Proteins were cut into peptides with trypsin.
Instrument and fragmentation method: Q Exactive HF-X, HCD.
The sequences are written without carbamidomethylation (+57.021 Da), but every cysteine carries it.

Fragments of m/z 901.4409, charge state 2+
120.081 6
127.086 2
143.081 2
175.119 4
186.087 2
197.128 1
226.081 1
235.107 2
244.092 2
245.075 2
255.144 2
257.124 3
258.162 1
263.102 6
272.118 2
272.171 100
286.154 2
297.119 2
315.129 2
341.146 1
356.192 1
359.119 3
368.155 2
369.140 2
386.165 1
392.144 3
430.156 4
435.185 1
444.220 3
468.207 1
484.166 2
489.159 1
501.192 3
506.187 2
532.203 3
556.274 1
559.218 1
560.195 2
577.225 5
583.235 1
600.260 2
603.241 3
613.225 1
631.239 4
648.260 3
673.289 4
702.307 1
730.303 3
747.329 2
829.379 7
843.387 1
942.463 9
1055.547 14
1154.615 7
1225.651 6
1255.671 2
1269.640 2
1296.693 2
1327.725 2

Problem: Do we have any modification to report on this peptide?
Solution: Yes. To report: formylation on K10.

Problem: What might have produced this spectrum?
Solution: FDENAAVILK[Formyl]NDGDPR
Chance of being right: 0.90

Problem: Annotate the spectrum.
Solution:
immonium F	120.08
AA internal	143.08
y1	175.12
NA internal	186.09
EN-H2O internal	226.08
a2	235.11
EN internal	244.09
DE internal	245.08
y2-NH3	255.14
NAA internal	257.12
b2	263.10
y2	272.17
ENA-H2O internal	297.12
ENA internal	315.13
NAAV internal	356.19
DEN internal	359.12
K[Formyl]ND internal	386.17
b3	392.14
DENA internal	430.16
y4	444.22
b4-NH3	489.16
b4	506.19
b5-H2O	559.22
b5-NH3	560.20
b5	577.23
b6-NH3	631.24
b6	648.26
y6	673.29
b7-NH3	730.30
b7	747.33
y7	829.38
b8-NH3	843.39
y8	942.46
y9	1055.55
y10	1154.62
y11	1225.65
y12	1296.69

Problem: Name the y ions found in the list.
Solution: y1, y2, y4, y6, y7, y8, y9, y10, y11 and y12.

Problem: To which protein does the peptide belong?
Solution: Large ribosomal subunit protein uL14 (rplN, Q9L0D0), residues 79 to 94.

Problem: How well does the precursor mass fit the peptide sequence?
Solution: Using the theoretical m/z of 901.4394, one obtains an error of +1.7 ppm.

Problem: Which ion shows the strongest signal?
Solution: The identity of the m/z 272.171 peak is y2: the last 2 residues (PR), charge 1+.